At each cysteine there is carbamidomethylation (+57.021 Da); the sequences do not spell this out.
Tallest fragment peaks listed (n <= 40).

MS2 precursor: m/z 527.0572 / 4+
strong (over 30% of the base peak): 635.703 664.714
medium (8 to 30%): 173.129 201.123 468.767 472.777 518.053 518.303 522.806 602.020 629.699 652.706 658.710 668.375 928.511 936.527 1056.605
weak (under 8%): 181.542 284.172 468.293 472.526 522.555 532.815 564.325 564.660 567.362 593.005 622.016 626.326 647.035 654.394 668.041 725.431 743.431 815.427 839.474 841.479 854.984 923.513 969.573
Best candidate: LSTIDRELLKPNASVALHK [very strong]
PTMs: none; Formula: C93H161N27O28; Theoretical neutral mass: 2104.2004 Da; Error: -0.4 ppm; Intensity explained: 68%; Backbone bonds with an ion: 15 of 18; From protein: 26S proteasome regulatory subunit 6B (PSMC4, P43686); Measured neutral mass: 2104.200 Da; Cleavage: one end was not made by the enzyme; Stretches of unproven order: D5-E7, H18-K19
Annotation:
- 664.714: y18+++
- 635.703: y17+++
- 468.767: y9++
- 936.527: y9
- 173.129: a2
- 201.123: b2
- 928.511: b8
- 668.375: b6-H2O
- 602.020: y16+++
- 522.806: precursor-NH3++++
- 522.555: precursor-H2O++++
- 564.660: y15+++ isotope
- 468.293: y4
- 284.172: y2
- 564.325: y15+++
- 654.394: y6
- 839.474: y8
- 815.427: b7
- 725.431: y7
- 567.362: y5
- 854.984: b16++
- 532.815: y10++

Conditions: The sample was sourced from Homo sapiens. Sample details: treatment: in situ SDA crosslinking with UV; fraction: SEC fraction 7. The peptides come from proteins digested with trypsin. Spectra from Orbitrap Eclipse.